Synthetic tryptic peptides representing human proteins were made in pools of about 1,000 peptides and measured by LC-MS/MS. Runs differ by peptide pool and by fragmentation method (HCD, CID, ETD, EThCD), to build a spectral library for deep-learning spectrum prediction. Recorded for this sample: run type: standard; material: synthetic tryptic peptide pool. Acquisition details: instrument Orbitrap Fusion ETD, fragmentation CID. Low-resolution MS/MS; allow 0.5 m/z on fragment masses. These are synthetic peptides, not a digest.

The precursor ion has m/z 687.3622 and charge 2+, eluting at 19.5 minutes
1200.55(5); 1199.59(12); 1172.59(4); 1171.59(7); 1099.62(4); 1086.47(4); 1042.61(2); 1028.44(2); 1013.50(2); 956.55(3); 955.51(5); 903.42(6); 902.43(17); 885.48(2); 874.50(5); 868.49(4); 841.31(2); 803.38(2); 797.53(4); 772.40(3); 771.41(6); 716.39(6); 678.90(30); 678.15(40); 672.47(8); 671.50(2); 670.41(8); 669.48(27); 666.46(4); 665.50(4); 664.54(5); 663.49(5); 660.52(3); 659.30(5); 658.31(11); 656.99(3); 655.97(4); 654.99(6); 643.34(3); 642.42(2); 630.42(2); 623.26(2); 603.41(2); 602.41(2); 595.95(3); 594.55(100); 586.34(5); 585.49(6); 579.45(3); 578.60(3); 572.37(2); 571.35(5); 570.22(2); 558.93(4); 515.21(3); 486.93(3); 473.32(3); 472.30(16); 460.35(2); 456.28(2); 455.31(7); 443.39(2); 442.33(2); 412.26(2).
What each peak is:
472.30  y4
571.35  y5
658.31  y6
594.55  y12²⁺
716.39  b8
803.38  b9
902.43  b10
1086.47  b12
1199.59  b13
455.31  y4-NH3
797.53  y7-NH3
868.49  y8-NH3
955.51  y9-NH3
1042.61  y10-NH3
1099.62  y11-NH3
1171.59  a13
678.15  prec-H2O²⁺
456.28  y4-NH3+i
473.32  y4+i
572.37  y5+i
659.30  y6+i
903.42  b10+i
956.55  y9-NH3+i
1200.55  b13+i
Likeliest peptide: GEAGSSARSVPSIR
How sure: very strong
Alternatives: n/a
Mods: none; Theoretical neutral mass: 1372.7059 Da; Error: +2.9 ppm; Matched intensity: 59%; Order not shown by the fragments: G1-E2, A3-R8, P11-S12